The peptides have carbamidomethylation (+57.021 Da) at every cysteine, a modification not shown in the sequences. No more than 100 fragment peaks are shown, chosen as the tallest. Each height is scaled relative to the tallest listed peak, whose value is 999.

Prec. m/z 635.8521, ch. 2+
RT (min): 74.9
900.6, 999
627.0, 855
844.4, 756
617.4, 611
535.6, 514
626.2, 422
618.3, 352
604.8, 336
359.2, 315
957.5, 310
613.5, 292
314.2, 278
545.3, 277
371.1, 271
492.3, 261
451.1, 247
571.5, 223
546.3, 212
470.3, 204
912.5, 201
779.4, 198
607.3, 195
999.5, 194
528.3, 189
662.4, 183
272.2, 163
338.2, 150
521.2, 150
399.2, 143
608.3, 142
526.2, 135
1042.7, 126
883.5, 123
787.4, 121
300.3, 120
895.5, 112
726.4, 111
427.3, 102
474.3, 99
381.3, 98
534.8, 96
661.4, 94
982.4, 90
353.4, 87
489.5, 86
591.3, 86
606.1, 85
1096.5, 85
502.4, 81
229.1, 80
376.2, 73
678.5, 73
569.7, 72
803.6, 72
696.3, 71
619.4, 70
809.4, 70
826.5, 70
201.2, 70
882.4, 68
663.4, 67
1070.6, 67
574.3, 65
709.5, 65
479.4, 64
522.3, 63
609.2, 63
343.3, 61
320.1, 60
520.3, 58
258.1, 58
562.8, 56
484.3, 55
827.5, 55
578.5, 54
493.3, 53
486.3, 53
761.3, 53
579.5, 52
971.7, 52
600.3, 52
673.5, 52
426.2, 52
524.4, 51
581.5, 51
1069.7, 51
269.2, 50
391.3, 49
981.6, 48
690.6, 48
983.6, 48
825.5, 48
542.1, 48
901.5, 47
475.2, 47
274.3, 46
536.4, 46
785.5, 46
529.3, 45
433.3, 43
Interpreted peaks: 272.2 y2 | 359.2 y3 | 545.3 y4 | 787.4 y6 | 844.4 y7 | 957.5 y8 | 1070.6 y9 | 535.6 y9^2 | 201.2 b2 | 314.2 b3 | 427.3 b4 | 484.3 b5 | 726.4 b7 | 912.5 b8 | 999.5 b9 | 1096.5 b10 | 528.3 y4-NH3 | 826.5 y7-H2O | 709.5 b7-NH3 | 895.5 b8-NH3 | 981.6 b9-H2O | 982.4 b9-NH3 | 399.2 a4 | 627.0 parent-H2O^2 | 529.3 y4-NH3+i | 983.6 b9-NH3+i
Interpretation: SLLLGNQWSPR
Estimated confidence: 99%
Mass error: +5.3 ppm
Bond coverage: 8 of 10
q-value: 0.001
Specificity: one end was not made by the enzyme

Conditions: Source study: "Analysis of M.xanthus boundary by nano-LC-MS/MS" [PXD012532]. The biological source of the sample is Myxococcus xanthus DK 1622. Experimental condition: strain: DK1622; material: colony cells from interaction zone; medium: CTT agar (1.5%); pairing: wild type with wild type (non-boundary); genotype: wild type. Cleavage enzyme: trypsin. Measured on LTQ Orbitrap Velos (CID). The fragment scans are low resolution (about ±0.5 m/z).